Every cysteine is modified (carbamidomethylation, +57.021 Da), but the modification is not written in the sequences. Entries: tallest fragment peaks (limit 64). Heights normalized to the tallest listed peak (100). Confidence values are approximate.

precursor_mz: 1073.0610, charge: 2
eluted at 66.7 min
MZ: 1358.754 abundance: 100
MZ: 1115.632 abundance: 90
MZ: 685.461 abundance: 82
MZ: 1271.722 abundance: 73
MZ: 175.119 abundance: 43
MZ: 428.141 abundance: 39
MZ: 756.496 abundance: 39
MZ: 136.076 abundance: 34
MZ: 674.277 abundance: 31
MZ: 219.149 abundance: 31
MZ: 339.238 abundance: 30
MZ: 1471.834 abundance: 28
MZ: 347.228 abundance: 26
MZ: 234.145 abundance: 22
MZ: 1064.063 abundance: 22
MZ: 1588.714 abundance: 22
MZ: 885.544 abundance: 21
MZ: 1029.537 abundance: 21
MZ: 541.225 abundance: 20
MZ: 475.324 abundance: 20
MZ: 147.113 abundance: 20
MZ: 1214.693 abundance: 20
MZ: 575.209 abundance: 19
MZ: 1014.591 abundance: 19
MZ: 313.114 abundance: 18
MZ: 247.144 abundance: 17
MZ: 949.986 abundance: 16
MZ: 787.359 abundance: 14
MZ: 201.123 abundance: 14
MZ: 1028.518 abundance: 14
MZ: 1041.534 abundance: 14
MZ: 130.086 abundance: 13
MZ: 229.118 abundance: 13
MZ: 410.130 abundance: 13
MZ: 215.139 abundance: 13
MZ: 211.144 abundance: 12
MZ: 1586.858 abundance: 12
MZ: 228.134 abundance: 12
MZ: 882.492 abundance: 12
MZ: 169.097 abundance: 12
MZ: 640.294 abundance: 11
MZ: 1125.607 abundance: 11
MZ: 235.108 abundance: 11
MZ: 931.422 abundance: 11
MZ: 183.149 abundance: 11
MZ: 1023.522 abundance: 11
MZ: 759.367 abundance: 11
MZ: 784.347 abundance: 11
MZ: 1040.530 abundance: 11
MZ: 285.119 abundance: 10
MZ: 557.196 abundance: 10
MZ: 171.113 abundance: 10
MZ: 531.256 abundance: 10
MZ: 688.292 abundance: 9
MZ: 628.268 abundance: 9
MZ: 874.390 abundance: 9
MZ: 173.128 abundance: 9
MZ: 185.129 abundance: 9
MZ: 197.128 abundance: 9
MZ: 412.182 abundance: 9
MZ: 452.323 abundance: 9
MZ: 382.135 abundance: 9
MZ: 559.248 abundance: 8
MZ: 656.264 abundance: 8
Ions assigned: y1 = 147.113 | y2 = 234.145 | y3 = 347.228 | y4 = 475.324 | y6 = 685.461 | y7 = 756.496 | y8 = 885.544 | y9 = 1014.591 | y10 = 1115.632 | y11 = 1214.693 | y12 = 1271.722 | y13 = 1358.754 | y14 = 1471.834 | y15 = 1586.858 | y19²⁺ = 949.986 | y20²⁺ = 1023.522 | b2 = 247.144 | b6 = 559.248 | b7 = 674.277 | b8 = 787.359 | b9 = 874.390 | b10 = 931.422 | y1-NH3 = 130.086 | b7-H2O = 656.264 | a2 = 219.149 | a6 = 531.256 | a8 = 759.367 | p-H2O²⁺ = 1064.063 | int. AP = 169.097 | int. LS-CO = 173.128 | int. PL-CO = 183.149 | int. LS = 201.123 | int. PL = 211.144 | int. DL = 229.118 | int. FS = 235.108 | int. SN(-17.03)GA = 313.114 | int. PLK = 339.238 | int. PLKL = 452.323
Putative peptide: VFSN(-17.03)GADLSGVTEEAPLKLSK [0.70]
Precursor neutral mass: 2144.107 Da

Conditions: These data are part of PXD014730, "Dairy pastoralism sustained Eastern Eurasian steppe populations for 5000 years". Material from Homo sapiens was analysed. Sample details: material: dental calculus; extract: demineralized, SP3 protein extraction. The protease here was trypsin. Recorded on Q Exactive.